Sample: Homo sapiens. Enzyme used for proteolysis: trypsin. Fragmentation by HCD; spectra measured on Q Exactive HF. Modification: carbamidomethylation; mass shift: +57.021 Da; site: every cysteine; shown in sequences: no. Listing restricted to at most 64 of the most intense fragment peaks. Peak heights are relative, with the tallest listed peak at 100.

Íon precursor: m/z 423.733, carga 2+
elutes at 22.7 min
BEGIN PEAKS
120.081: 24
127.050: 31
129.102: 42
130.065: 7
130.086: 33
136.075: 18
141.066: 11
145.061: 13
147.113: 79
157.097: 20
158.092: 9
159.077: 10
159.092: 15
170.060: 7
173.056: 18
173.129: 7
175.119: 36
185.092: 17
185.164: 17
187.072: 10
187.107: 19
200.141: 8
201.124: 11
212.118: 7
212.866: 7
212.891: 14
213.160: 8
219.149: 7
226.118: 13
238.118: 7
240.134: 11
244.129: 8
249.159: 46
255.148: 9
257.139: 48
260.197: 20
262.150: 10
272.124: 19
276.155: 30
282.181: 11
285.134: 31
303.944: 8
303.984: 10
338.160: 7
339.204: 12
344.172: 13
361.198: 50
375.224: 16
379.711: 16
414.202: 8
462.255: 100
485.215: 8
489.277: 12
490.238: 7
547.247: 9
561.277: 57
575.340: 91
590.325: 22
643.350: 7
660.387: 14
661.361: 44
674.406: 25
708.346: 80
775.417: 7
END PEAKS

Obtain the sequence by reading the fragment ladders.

The precursor appears at m/z 423.733 with charge 2+; its neutral mass is 845.451 Da.

Start at 19.018 (water plus a proton) and follow the y series from the C-terminus:
y1 147.113: +128.095 = K
y2 276.155: +129.042 = E
y3 375.224: +99.069 = V
y4 462.255: +87.031 = S
y5 575.340: +113.085 = L/I
y6 674.406: +99.066 = V
The last y ion falls 172.05 short of MH+, which corresponds to a gap (could be D + G, in either order)

With a proton (1.007) as the starting point, the b ladder from the N-terminus reads:
b2 173.056: +172.049 = a gap (could be D + G, in either order)
b3 272.124: +99.068 = V

These singly charged ions give only part of the sequence: {172.049}VLSVEK. Each L may be isoleucine.

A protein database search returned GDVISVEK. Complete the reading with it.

- GD: calculated 172.048, observed 172.049
Calculated mass 845.449 Da; observed 845.451 Da.

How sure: secure, 99%
Ion assignments:
129.102	y1-H2O
130.086	y1-NH3
145.061	a2
147.113	y1
173.056	b2
244.129	a3
272.124	b3
276.155	y2
375.224	y3
462.255	y4
575.340	y5
674.406	y6